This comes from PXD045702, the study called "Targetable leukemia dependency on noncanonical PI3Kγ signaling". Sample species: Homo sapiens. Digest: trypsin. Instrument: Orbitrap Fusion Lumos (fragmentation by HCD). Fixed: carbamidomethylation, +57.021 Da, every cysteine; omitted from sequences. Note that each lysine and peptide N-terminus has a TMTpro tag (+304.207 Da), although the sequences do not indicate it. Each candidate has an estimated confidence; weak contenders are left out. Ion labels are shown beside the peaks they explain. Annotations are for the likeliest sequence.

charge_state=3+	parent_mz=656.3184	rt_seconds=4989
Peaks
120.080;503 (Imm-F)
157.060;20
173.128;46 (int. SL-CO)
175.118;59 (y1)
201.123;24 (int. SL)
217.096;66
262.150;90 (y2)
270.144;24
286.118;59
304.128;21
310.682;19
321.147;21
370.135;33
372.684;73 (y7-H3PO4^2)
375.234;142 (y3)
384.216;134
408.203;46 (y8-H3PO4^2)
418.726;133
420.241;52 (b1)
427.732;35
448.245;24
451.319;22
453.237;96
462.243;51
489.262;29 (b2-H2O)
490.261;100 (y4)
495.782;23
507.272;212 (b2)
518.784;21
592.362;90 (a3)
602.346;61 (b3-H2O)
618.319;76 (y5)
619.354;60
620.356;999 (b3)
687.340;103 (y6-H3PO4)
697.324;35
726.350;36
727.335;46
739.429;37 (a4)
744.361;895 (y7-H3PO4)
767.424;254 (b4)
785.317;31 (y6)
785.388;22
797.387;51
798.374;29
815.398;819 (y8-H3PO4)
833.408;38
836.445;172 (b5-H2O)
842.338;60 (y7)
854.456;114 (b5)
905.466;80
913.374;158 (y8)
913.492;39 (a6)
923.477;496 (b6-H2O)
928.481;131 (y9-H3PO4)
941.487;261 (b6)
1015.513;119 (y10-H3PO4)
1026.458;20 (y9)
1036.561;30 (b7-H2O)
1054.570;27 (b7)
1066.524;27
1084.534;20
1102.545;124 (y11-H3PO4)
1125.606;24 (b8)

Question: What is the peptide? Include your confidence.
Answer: DSLFSSLAGS(ph)QDLSR
Est. probability: 0.99

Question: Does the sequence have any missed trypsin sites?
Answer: The peptide contains none.